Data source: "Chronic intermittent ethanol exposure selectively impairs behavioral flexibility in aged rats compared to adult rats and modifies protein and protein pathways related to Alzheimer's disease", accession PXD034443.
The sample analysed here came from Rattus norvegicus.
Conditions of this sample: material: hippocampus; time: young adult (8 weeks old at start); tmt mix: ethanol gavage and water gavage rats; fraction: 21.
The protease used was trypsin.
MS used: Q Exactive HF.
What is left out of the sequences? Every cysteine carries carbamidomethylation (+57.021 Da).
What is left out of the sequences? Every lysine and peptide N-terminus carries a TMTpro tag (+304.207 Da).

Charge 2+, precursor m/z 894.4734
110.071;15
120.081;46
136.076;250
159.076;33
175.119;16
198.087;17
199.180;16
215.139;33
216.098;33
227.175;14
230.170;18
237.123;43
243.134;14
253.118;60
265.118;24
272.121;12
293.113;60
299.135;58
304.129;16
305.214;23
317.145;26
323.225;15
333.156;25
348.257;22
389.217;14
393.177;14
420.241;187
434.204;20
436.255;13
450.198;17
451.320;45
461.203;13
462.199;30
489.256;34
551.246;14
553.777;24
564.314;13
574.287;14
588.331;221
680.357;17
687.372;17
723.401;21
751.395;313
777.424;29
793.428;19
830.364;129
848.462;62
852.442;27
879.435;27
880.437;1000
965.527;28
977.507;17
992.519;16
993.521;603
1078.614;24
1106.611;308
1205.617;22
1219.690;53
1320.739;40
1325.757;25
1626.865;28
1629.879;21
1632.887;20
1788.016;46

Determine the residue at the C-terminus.
A = alanine.

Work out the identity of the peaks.
b5 880.437 | b6 993.521 | b4 751.395 | b7 1106.611 | imm. Y 136.076 | b3 588.331 | b1 420.241 | int(YE) 293.113 | y2 253.118 | b8 1219.690 | int(TY-CO) 237.123 | b9 1320.739 | int(IT) 215.139 | int(TGG) 216.098 | int(TG) 159.076 | a6 965.527 | a5 852.442 | int(TGGT) 317.145 | int(TY) 265.118 | a7 1078.614 | whole tag 305.214 | a4 723.401 | int(PAYELL) 687.372 | y5-H2O 450.198 | int(TGG-H2O) 198.087 | int(LL-CO) 199.180 | y6-H2O 551.246 | y4-H2O 393.177 | int(EL) 243.134 | int(LL) 227.175 | int(PAYEL) 574.287 | int(PAYE) 461.203

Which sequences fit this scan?
1) DPAYELLITGGTYA - 0.99